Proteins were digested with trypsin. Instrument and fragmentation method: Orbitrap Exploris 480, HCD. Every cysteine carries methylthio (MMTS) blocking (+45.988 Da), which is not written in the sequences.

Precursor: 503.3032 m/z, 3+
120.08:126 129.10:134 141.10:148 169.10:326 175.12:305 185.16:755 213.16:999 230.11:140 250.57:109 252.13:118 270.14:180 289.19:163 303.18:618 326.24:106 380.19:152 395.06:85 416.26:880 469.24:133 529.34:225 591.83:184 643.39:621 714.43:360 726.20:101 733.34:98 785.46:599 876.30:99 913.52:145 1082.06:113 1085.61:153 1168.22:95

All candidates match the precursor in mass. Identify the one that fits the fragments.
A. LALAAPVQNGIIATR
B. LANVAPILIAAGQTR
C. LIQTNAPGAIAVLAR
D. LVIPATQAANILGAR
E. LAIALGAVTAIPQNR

Best fit: D

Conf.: 0.99
Labelled peaks: 141.10 is int. PA-CO; 169.10 is int. PA; 175.12 is y1; 185.16 is a2; 213.16 is b2; 230.11 is int. TQ; 252.13 is int. PAT-H2O; 270.14 is int. PAT; 303.18 is y3; 326.24 is b3; 416.26 is y4; 469.24 is int. PATQA; 529.34 is y5; 591.83 is y12²⁺; 643.39 is y6; 714.43 is y7; 785.46 is y8; 913.52 is y9; 1085.61 is y11